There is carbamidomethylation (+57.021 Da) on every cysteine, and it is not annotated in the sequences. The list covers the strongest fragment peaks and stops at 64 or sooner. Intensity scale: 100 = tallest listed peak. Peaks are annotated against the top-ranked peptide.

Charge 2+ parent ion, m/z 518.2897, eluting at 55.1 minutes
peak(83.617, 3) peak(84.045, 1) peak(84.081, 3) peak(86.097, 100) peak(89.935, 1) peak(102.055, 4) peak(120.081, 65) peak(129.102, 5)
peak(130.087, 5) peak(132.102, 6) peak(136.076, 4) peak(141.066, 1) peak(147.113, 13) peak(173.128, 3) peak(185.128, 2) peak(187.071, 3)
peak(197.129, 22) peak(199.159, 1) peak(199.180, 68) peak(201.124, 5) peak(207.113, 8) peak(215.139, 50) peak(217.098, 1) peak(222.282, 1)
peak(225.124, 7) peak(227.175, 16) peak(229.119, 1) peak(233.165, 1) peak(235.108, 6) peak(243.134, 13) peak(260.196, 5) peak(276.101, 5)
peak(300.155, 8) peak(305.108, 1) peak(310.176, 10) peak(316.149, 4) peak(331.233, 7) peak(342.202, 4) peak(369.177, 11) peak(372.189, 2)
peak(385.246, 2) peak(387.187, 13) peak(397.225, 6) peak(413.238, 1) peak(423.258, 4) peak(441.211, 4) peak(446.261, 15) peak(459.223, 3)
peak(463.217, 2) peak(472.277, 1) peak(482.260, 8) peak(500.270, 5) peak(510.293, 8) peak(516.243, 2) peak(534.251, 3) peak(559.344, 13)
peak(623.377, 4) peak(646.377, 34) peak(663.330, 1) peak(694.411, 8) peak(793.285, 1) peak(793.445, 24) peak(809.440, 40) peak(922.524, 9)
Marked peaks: 84.045 = immonium E-H2O, 84.081 = immonium K-NH3, 86.097 = immonium L/I, 102.055 = a1, 120.081 = immonium F, 129.102 = y1-H2O, 130.087 = y1-NH3, 147.113 = y1, 173.128 = int(SI-CO), 185.128 = int(AI), 187.071 = int(DA), 201.124 = int(SI), 207.113 = int(FS-CO), 215.139 = a2, 217.098 = int(FS-H2O), 225.124 = b2-H2O, 229.119 = int(ID), 235.108 = int(FS), 243.134 = b2, 260.196 = y2, 300.155 = int(IDA), 316.149 = int(SID), 331.233 = y3, 372.189 = b3-H2O, 387.187 = int(SIDA), 397.225 = y7++, 413.238 = int(IDAI), 446.261 = y4, 459.223 = b4-H2O, 463.217 = int(FSID), 559.344 = y5, 646.377 = y6, 793.445 = y7
Proposed peptide: ELFSIDAIK
Assignment confidence: 0.99
Molecular formula: C48H78N10O15
Calculated mass: 1034.5648 Da
Intensity explained: 63%
Source protein: Uridine 5'-monophosphate synthase (PSYICH_LOCUS11791, A0A9P0GGE8)
Location: 11-19
Protein's organism: Psylliodes chrysocephalus
Observed mass: 1034.565 Da

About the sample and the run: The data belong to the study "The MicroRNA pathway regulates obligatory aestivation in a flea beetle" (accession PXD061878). Organism: Psylliodes chrysocephalus. Recorded for this sample: material: whole body, adult females (pool of 4). Digestion was done with trypsin. Acquisition details: instrument Q Exactive, fragmentation HCD.